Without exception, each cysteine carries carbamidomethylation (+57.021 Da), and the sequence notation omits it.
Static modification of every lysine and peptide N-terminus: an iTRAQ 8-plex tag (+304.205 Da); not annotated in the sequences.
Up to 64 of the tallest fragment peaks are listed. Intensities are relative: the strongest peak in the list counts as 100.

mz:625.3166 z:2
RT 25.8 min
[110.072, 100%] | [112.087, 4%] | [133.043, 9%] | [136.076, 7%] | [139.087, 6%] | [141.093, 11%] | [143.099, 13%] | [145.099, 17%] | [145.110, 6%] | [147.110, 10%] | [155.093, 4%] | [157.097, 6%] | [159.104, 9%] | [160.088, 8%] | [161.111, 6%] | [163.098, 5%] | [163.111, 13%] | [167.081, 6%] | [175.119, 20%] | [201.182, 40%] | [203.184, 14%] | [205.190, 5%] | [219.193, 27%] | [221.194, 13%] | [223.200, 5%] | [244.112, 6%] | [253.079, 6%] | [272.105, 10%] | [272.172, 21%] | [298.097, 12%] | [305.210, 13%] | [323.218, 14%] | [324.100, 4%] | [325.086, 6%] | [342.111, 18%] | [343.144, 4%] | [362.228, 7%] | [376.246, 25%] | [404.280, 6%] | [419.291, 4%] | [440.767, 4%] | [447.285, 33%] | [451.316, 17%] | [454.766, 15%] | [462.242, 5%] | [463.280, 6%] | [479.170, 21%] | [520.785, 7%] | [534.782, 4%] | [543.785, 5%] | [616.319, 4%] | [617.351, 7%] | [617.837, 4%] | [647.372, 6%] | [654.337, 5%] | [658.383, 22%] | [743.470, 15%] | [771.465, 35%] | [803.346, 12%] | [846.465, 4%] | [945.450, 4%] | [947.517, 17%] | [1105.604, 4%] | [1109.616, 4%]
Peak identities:
  342.11 y(2)
  479.17 y(3)
  803.35 y(7)
  376.25 b(1)
  447.29 b(2)
  658.38 b(5)
  771.47 b(6)
  454.77 b(7)^2
  534.78 b(8)^2
  324.10 y(2)-18
  419.29 a(2)
  743.47 a(6)
  616.32 parent-18^2
  462.24 int(PGGIH)
  110.07 imm(H)
  133.04 imm(C(cam))
  136.08 imm(Y)
  305.21 cleaved tag
Call: AAPGGIHCY
Estimated confidence: high
Elemental formula: C48[13C]7H84N15[15N]O15S | Calculated monoisotopic mass: 1248.6228 Da | Mass error: -3.3 ppm | Intensity explained: 44% | Backbone bonds with an ion: 6 of 8 | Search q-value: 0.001 | Observed mass: 1248.619 Da | Order taken from the database: P3-G5

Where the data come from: Species sampled: Penaeus vannamei. Sample conditions: material: hepatopancreas; treatment: white spot syndrome virus infection; time: 12 h post infection. Proteins were subjected to digestion with trypsin. The instrument was Q Exactive HF.